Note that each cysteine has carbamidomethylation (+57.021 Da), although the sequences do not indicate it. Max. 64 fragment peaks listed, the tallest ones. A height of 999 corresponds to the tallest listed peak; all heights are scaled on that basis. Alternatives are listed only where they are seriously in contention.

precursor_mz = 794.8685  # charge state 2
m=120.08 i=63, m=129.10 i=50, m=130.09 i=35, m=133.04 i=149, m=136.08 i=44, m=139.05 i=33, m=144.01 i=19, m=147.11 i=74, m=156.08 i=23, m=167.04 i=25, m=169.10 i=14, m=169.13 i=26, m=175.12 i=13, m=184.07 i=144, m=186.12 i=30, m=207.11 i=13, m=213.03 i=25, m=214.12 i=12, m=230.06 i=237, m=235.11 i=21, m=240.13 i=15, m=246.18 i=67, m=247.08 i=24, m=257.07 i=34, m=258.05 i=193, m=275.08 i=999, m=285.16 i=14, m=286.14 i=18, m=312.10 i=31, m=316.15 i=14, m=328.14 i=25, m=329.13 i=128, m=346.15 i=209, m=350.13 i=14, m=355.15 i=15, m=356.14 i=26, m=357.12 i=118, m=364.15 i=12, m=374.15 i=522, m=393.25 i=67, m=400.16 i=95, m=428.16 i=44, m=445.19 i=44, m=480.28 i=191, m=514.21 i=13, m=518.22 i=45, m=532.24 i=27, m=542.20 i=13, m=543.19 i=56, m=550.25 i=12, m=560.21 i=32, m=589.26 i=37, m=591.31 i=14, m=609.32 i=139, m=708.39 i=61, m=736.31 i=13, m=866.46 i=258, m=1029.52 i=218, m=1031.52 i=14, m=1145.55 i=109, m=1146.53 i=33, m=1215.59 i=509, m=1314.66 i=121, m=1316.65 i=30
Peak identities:
immonium F: 120.08
y1-H2O: 129.10
y1-NH3: 130.09
a1: 133.04
immonium Y: 136.08
y1: 147.11
internal NV-CO: 186.12
internal YA-CO: 207.11
internal NV: 214.12
internal YA: 235.11
y2: 246.18
a2: 247.08
b2-H2O: 257.07
b2-NH3: 258.05
b2: 275.08
internal NVA: 285.16
internal VAD: 286.14
internal SVE: 316.15
a3: 346.15
internal ADY: 350.13
b3-H2O: 356.14
b3-NH3: 357.12
internal ESF: 364.15
b3: 374.15
y3: 393.25
b4-NH3: 428.16
b4: 445.19
y4: 480.28
b5-H2O: 542.20
b5-NH3: 543.19
b5: 560.21
y5-H2O: 591.31
y5: 609.32
y6: 708.39
y8: 866.46
y9: 1029.52
y11: 1215.59
y12: 1314.66
Interpretation: CNVADYASVESFVK, 0.99
Calculated mass: 1587.7239 Da | Error: -0.9 ppm | Backbone bonds with an ion: 11 of 13 | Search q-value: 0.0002 | Order taken from the database: C1-N2, A7-S8

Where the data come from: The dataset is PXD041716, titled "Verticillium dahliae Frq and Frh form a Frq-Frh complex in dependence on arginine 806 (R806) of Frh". Biological source: Verticillium dahliae JR2. Conditions of this sample: strain: JR2; material: mycelium; medium: simulated xylem medium; time: 2 days; extract: GFP pull-down eluate. The protease here was trypsin. Analysis was carried out on Q Exactive HF. The software merged each recognised isotope cluster into one peak at charge 1.